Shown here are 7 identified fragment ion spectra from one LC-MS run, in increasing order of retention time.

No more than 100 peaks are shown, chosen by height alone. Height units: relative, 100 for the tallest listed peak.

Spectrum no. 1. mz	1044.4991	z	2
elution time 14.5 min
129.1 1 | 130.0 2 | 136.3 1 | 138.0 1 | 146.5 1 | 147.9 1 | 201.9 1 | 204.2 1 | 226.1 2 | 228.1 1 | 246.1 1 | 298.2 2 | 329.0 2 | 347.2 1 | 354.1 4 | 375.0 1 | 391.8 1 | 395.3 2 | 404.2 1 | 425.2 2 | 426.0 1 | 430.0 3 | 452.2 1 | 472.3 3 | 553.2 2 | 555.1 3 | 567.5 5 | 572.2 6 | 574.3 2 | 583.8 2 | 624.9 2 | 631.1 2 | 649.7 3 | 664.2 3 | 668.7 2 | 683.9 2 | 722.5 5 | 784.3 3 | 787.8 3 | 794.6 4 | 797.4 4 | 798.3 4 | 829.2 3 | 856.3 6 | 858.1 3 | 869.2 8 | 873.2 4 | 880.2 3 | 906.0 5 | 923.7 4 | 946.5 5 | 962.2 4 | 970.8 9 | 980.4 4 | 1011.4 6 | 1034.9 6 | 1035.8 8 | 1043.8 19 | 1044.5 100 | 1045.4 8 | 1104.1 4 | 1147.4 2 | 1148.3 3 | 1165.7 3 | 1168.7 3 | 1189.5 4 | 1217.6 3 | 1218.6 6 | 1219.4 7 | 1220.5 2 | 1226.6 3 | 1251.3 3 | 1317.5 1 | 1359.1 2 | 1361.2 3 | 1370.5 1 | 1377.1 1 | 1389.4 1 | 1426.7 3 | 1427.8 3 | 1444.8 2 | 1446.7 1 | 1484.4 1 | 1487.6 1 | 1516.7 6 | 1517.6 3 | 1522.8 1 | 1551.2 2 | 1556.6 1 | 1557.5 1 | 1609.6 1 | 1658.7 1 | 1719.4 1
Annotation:
147.9 y1
347.2 y3
572.2 y5
869.2 y8
1011.4 y10
430.0 b4
567.5 b5
1147.4 b11
574.3 b11^2
1218.6 b12
1444.8 b14
130.0 y1-18
329.0 y3-18
1446.7 y14-17
298.2 b3-17
1426.7 b14-18
970.8 b19^2 or y19-18^2
1034.9 p-18^2
1035.8 p-17^2
1427.8 b14-18 isotope
Proposed peptide: KGEDHGRQPAAAPEAPQQAE with an M+1 precursor
Estimated probability: 99%

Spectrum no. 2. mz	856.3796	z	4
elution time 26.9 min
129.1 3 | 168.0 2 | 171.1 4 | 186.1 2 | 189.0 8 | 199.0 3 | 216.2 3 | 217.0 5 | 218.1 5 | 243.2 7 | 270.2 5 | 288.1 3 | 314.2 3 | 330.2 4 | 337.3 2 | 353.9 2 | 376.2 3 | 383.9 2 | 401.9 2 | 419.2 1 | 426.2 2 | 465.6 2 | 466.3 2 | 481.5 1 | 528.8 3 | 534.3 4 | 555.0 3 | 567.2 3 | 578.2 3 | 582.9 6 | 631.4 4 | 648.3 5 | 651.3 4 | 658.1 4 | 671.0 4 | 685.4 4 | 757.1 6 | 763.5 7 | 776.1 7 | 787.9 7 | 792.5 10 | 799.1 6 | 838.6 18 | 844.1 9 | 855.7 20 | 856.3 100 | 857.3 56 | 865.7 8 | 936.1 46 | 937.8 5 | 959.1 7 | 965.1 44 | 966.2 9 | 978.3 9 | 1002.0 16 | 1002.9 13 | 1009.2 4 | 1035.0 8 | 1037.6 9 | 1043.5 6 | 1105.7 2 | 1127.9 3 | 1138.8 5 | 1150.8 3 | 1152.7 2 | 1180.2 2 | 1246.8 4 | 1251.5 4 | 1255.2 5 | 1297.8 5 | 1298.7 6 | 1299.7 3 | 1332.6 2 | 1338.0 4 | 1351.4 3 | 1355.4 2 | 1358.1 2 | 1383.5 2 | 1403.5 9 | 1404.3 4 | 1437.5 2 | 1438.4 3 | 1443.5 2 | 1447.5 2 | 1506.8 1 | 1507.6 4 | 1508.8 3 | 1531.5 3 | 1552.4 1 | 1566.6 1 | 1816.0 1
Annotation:
218.1 y2
376.2 y4
838.6 y8
1138.8 y21^2
1403.5 y26^2
936.1 y26^3
965.1 y27^3
217.0 b2
787.9 b15^2
1358.1 b25^2
129.1 y1-18
199.0 b2-18
270.2 b3-18
189.0 a2 or y4^2
Proposed peptide: DTANQSPDSTEVAEERAHTDTAEKMDSEASAK with an M+1 precursor
Estimated probability: 90%

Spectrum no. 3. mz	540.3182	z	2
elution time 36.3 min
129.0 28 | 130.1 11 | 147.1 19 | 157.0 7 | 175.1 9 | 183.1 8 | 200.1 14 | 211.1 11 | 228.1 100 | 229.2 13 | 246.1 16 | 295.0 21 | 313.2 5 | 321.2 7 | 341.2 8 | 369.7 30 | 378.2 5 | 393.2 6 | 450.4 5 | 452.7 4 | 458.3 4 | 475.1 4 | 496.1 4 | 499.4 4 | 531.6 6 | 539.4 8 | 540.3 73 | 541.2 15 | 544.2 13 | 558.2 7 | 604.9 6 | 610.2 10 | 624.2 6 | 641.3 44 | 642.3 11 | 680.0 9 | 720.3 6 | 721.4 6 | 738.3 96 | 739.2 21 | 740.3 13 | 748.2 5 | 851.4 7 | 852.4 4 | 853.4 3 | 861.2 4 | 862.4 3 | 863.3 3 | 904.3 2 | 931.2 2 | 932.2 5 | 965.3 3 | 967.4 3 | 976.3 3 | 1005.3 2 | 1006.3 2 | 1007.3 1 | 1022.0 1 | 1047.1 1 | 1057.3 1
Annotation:
147.1 y1
544.2 y5
641.3 y6
321.2 y6^2
738.3 y7
369.7 y7^2
851.4 y8
965.3 y9
228.1 b2
341.2 b3
129.0 y1-18
624.2 y6-17
720.3 y7-18
721.4 y7-17
211.1 b2-17
200.1 a2
313.2 a3
642.3 y6 isotope
739.2 y7 isotope
852.4 y8 isotope
Proposed peptide: INIPPPSVNK with an M+1 precursor
Estimated probability: 98%

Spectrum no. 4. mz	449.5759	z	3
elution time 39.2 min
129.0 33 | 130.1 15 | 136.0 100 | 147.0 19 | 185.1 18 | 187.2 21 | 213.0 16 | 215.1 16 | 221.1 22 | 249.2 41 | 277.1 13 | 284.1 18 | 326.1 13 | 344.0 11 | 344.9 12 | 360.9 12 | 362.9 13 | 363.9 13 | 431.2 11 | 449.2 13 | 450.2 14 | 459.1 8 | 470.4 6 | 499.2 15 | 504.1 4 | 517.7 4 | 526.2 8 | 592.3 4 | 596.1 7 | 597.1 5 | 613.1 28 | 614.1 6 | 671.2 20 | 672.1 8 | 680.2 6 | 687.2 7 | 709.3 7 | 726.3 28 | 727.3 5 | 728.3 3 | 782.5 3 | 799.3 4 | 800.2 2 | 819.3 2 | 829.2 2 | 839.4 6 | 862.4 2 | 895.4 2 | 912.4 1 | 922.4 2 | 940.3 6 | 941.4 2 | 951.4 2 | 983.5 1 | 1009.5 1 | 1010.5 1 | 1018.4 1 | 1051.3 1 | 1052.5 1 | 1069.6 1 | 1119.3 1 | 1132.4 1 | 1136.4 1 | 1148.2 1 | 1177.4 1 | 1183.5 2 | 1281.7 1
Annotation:
147.0 y1
284.1 y2
499.2 y4
613.1 y5
726.3 y6
363.9 y6^2
839.4 y7
940.3 y8
277.1 b2
129.0 y1-18
596.1 y5-17
709.3 y6-17
526.2 y9-18^2
249.2 a2
136.0 Imm-Y
614.1 y5 isotope
727.3 y6 isotope
941.4 y8 isotope
Proposed peptide: YLETLLNSQHK with an M+1 precursor
Estimated probability: 99%

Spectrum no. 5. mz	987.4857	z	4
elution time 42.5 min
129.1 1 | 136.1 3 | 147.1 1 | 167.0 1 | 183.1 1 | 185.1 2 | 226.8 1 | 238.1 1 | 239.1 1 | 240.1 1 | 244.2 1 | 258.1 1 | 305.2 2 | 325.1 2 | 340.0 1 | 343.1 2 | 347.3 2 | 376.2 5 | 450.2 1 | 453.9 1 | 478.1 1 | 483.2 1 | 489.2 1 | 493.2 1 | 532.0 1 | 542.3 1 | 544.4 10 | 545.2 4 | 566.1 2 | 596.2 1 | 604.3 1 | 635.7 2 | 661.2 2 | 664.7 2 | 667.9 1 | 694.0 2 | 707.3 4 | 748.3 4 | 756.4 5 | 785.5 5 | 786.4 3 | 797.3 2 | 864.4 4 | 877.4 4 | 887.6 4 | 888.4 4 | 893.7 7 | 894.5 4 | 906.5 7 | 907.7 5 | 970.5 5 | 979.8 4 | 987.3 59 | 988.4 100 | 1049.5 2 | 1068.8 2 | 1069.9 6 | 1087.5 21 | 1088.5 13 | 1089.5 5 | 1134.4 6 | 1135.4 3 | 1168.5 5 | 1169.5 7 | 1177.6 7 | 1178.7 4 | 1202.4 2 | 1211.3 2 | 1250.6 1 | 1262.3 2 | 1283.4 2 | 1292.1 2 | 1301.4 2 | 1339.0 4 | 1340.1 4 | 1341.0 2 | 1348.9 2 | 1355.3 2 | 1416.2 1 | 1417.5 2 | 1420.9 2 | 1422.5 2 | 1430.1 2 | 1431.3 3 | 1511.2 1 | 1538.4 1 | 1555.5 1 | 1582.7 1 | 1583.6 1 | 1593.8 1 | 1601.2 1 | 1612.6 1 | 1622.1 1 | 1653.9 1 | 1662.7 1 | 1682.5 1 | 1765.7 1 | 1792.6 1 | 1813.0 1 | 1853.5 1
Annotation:
147.1 y1
347.3 y3
661.2 y6
748.3 y7
877.4 y8
1087.5 y10
544.4 y10^2
1250.6 y11
797.3 y15^2
258.1 b2
226.8 b4^2
1417.5 b12
906.5 b15^2
1069.9 b18^2
1134.4 b19^2
756.4 b19^3
1177.6 b20^2
785.5 b20^3
1348.9 b24^2
1430.1 b25^2
129.1 y1-18
240.1 b2-18
1168.5 b20-18^2
136.1 Imm-Y
1088.5 y10 isotope
Proposed peptide: KEPPREIEEATHHQEPQTESPSASYPLESQSVSIK with an M+1 precursor
Estimated probability: 90%
Protein: Germinal-center associated nuclear protein (mcm3ap.L, A0A1L8EWK2)

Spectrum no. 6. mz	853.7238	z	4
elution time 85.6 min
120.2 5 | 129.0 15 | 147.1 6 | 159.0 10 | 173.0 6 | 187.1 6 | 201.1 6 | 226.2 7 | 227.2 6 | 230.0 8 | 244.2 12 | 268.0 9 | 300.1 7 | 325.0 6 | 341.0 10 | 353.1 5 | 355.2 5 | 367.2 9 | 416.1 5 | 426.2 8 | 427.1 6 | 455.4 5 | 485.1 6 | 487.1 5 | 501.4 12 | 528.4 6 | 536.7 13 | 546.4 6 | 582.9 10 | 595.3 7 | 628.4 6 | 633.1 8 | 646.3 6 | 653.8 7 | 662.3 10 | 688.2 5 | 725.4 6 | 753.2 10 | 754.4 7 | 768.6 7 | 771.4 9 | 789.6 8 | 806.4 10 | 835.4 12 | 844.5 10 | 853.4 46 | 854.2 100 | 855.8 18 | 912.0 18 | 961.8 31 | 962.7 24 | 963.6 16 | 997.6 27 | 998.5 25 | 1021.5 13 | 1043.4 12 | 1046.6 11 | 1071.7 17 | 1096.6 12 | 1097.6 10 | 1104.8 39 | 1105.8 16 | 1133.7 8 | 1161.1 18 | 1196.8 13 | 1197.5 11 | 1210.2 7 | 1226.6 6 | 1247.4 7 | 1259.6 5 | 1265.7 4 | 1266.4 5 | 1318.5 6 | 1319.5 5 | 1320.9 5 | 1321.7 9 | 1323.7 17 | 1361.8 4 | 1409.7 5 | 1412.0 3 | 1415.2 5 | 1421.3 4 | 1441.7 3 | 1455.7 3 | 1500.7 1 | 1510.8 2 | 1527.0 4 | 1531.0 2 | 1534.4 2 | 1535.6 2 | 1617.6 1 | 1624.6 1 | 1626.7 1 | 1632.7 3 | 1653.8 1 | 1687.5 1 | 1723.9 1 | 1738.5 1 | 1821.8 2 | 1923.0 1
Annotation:
147.1 y1
244.2 y2
628.4 y5
855.8 y7
485.1 y8^2
1096.6 y9
1821.8 y16
1923.0 y17
961.8 y17^2
997.6 y18^2
1104.8 y20^2
1161.1 y21^2
1196.8 y22^2
1247.4 y23^2
1421.3 y26^2
771.4 b9
1318.5 b14
1632.7 b32^2
129.0 y1-18
226.2 y2-18
355.2 y3-17
1412.0 y26-18^2
753.2 b9-18
120.2 Imm-F
1097.6 y9 isotope
1319.5 b14 isotope
Proposed peptide: IGQGASGTVFTAIDVATGQEVAIKQINLQKQPK with an M+1 precursor
Estimated probability: 99%

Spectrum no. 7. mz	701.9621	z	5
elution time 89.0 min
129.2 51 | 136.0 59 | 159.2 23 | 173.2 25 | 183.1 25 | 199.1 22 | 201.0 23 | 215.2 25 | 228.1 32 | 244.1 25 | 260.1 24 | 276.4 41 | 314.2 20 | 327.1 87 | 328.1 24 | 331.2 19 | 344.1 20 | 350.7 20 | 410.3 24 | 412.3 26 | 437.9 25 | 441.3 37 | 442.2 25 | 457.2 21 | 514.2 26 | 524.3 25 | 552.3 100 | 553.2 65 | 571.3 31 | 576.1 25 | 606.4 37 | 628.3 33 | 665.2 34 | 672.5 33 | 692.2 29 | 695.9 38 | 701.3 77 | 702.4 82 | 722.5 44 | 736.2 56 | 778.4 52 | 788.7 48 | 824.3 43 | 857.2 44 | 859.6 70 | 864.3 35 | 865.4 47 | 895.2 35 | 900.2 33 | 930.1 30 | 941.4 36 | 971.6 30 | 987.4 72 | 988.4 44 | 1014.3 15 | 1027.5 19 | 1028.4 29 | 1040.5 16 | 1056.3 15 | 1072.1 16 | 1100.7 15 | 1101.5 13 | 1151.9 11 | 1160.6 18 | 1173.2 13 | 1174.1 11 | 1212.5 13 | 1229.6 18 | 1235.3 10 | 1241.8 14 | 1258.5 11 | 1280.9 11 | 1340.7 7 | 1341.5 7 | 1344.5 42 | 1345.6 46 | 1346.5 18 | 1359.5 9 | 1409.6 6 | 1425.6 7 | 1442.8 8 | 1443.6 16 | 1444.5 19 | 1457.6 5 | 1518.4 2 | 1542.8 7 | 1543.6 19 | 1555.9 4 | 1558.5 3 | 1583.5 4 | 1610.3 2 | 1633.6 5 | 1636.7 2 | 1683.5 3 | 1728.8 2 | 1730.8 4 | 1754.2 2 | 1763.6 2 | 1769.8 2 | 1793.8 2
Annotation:
824.3 y7
987.4 y8
1229.6 y10
1344.5 y11
1443.6 y12
1542.8 y13
1769.8 y15
857.2 y23^3
1341.5 y24^2
327.1 b3
552.3 b5
276.4 b5^2
665.2 b6
412.3 b8^2
692.2 y6-17
1425.6 y12-18
1072.1 b21-18^2
722.5 b7 or y12^2
136.0 Imm-Y
988.4 y8 isotope
Proposed peptide: RGLPQLGTLGAGNHYAEVQVVDEIYDEYAAKK with an M+1 precursor
Estimated probability: 98%
Protein: RNA-splicing ligase RtcB homolog (rtcb.L, Q05AW6)

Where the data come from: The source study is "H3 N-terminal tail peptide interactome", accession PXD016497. The sample analysed here came from Xenopus laevis. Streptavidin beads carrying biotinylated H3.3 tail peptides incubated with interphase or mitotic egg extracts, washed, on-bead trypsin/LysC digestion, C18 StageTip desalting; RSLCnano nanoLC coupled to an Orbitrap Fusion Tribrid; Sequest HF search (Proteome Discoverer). Sample conditions: material: egg extract; extract: biotinylated H3.3 N-terminal tail peptide pull-down, streptavidin beads. Protease: trypsin. Fragmentation technique: HCD. Fragment m/z values are accurate only to about 0.5.